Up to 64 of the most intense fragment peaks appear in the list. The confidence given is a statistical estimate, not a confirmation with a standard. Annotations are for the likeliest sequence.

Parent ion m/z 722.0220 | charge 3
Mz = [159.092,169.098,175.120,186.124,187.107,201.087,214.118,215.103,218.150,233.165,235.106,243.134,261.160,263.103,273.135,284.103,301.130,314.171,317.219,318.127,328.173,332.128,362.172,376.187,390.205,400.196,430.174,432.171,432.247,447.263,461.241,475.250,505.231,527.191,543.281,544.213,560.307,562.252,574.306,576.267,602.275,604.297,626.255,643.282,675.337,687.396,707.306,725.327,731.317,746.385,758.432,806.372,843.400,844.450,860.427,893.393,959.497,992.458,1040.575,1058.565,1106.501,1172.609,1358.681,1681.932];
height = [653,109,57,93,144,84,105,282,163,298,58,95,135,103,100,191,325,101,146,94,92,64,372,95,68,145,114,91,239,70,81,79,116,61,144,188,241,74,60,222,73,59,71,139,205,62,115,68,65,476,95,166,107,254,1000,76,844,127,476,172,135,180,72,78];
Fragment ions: [(218.150, "y2"), (317.219, "y3"), (432.247, "y4"), (560.307, "y5"), (746.385, "y6"), (860.427, "y7"), (959.497, "y8"), (1058.565, "y9"), (1172.609, "y10"), (1358.681, "y11"), (215.103, "b2"), (362.172, "b3"), (604.297, "b5"), (675.337, "b6"), (806.372, "b7"), (992.458, "b8"), (1106.501, "b9"), (543.281, "y5-17"), (843.400, "y7-17"), (187.107, "a2"), (186.124, "int(NV-28)"), (201.087, "int(EA)"), (214.118, "int(NV)"), (233.165, "int(FI-28)"), (235.106, "int(DF-28)"), (243.134, "int(IE)"), (261.160, "int(FI)"), (263.103, "int(DF)"), (273.135, "int(WN-28)"), (301.130, "int(WN)"), (314.171, "int(IEA)"), (318.127, "int(MW)"), (332.128, "int(EAM)"), (376.187, "int(DFI)"), (390.205, "int(FIE)"), (400.196, "int(WNV)"), (430.174, "int(WQD)"), (432.171, "int(MWN)"), (461.241, "int(FIEA)"), (505.231, "int(DFIE)"), (544.213, "int(NWQD)"), (159.092, "Imm-W")]
First choice: VDFIEAMWNVVNWQDVAK, probability 0.99
Formula: C100H146N24O28S
Intensity explained: 77%
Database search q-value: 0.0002
From protein: Superoxide dismutase (sodF1, A0ABY3Z643)
Position in protein: 180-197
Precursor neutral mass: 2163.044 Da

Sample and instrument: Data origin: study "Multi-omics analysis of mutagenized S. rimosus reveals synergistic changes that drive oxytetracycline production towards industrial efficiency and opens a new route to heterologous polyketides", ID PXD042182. Organism: Streptomyces rimosus subsp. rimosus. Conditions of this sample: material: cells. Proteins were cut into peptides with trypsin. Mass spectrometer used: Q Exactive HF. Processing: isotope clusters collapsed and converted to charge 1; other peaks left as measured.